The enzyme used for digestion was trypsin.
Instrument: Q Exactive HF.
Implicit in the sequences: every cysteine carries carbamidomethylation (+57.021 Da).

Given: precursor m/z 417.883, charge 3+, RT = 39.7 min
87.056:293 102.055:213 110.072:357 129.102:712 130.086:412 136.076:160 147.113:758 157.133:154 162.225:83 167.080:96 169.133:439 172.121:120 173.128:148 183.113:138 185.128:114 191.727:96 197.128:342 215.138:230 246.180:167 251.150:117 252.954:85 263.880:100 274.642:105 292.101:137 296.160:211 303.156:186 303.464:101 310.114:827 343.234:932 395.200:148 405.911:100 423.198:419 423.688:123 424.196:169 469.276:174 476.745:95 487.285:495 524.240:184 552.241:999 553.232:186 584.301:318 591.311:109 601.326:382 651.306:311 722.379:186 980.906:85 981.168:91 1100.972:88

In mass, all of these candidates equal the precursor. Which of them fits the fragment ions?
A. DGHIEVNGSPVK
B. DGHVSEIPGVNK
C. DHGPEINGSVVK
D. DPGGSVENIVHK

DGHIEVNGSPVK, candidate A. The b and y ion matches total 10 for A, 2 for B, 4 for C and 1 for D.

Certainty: near certain
Fragment assignments: 87.056 imm(N) | 102.055 imm(E) | 110.072 imm(H) | 129.102 y1-H2O | 130.086 y1-NH3 | 147.113 y1 | 169.133 int(PV-CO) | 172.121 y3(2+) | 197.128 int(PV) | 246.180 y2 | 251.150 int(HI) | 292.101 b3-H2O | 310.114 b3 | 343.234 y3 | 395.200 a4 | 423.198 b4 | 469.276 y5-H2O | 487.285 y5 | 552.241 b5 | 584.301 y6-NH3 | 601.326 y6 | 651.306 b6